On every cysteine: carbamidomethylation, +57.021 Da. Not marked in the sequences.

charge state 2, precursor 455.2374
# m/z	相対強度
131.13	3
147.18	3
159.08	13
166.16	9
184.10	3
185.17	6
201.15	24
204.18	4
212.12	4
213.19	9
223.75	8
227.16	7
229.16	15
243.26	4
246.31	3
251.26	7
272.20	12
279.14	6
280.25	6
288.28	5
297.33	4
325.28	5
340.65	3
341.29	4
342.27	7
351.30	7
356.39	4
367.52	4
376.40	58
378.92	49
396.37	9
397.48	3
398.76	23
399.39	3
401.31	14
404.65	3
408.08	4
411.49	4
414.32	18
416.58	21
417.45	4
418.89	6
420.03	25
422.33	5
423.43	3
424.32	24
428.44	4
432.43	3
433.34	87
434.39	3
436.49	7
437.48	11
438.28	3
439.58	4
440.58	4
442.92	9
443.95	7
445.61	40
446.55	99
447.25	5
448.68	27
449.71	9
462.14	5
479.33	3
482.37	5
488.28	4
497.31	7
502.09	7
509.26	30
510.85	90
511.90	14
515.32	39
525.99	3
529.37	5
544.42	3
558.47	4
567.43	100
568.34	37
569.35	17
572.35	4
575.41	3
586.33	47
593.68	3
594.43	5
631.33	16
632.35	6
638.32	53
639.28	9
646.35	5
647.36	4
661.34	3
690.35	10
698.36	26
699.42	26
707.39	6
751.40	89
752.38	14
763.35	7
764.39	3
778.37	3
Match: SALESFQK [probable]
Modifications: none; Formula: C40H64N10O14; Theoretical neutral mass: 908.4603 Da; Precursor mass error: -0.1 ppm; Matched intensity: 28%
Peaks accounted for: 147.18 = y(1) | 422.33 = y(3) | 509.26 = y(4) | 638.32 = y(5) | 751.40 = y(6) | 376.40 = y(6)++ | 159.08 = b(2) | 272.20 = b(3) | 401.31 = b(4) | 488.28 = b(5) | 763.35 = b(7) | 131.13 = a(2) | 446.55 = p-H2O++ | 639.28 = y(5) M+1 | 752.38 = y(6) M+1 | 764.39 = b(7) M+1

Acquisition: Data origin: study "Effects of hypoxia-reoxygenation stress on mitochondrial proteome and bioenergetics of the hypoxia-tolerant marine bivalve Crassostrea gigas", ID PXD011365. Taxon: Magallana gigas. Sample details: material: gill mitochondria; extract: phosphoprotein-enriched mitochondrial proteins. Peptides were generated by digestion with trypsin. MS2 resolution: low (0.5 m/z tolerance).